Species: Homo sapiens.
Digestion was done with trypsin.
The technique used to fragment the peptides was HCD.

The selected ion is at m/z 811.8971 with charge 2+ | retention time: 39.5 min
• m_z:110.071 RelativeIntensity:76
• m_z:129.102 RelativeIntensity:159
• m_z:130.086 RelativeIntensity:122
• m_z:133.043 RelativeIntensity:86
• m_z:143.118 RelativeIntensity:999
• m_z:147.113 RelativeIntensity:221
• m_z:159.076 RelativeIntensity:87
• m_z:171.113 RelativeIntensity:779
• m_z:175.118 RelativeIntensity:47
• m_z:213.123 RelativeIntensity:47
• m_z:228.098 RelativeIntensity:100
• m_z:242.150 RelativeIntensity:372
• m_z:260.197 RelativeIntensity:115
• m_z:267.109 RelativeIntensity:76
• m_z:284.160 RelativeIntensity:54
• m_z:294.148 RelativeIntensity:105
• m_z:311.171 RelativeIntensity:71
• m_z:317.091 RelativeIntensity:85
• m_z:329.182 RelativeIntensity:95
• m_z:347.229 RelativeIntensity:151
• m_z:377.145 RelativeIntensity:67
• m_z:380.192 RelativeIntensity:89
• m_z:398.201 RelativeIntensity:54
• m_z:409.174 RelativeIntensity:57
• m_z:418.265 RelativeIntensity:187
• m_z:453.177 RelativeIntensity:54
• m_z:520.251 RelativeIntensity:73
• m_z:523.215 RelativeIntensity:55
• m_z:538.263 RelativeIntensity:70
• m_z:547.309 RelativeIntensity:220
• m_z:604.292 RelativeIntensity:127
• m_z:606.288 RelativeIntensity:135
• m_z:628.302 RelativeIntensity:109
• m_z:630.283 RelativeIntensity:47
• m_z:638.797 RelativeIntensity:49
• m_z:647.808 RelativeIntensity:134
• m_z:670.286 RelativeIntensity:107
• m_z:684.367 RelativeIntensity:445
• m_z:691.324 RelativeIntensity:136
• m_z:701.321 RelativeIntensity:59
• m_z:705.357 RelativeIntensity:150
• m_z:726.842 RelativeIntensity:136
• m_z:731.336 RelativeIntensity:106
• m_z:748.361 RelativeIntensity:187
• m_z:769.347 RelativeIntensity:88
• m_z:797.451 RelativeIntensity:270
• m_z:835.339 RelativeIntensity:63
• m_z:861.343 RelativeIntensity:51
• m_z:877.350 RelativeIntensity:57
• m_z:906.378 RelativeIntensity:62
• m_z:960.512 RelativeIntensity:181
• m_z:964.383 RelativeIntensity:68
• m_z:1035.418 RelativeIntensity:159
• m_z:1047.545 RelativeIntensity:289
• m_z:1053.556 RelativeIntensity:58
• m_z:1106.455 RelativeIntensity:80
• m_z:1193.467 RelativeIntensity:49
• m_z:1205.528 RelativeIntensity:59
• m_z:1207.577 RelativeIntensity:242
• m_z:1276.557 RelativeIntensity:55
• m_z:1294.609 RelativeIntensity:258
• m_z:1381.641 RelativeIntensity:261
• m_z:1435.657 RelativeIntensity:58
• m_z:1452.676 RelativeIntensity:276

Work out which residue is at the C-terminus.
That is lysine (K).

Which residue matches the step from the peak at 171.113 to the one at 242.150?
The match is alanine (A): gap 71.037, residue mass 71.037.

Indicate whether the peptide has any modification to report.
Yes, report carbamidomethylation on C6.

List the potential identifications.
AVASSC[Carbamidomethyl]SYLHEASLK
Estimated probability: 0.99
Also possible: none close

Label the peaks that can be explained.
H immonium (110.07) | y1-H2O (129.10) | y1-NH3 (130.09) | C(cam) immonium (133.04) | a2 (143.12) | y1 (147.11) | int(AS) (159.08) | b2 (171.11) | b3 (242.15) | y2 (260.20) | int(HE) (267.11) | b4-H2O (311.17) | b4 (329.18) | y3 (347.23) | int(LHE) (380.19) | b5-H2O (398.20) | y4 (418.27) | y5 (547.31) | y10^2 (604.29) | y11^2 (647.81) | y6 (684.37) | y12^2 (691.32) | y13^2 (726.84) | y7 (797.45) | y8 (960.51) | y9 (1047.55) | b11 (1205.53) | y10 (1207.58) | b12 (1276.56) | y11 (1294.61) | y12 (1381.64) | y13-NH3 (1435.66) | y13 (1452.68)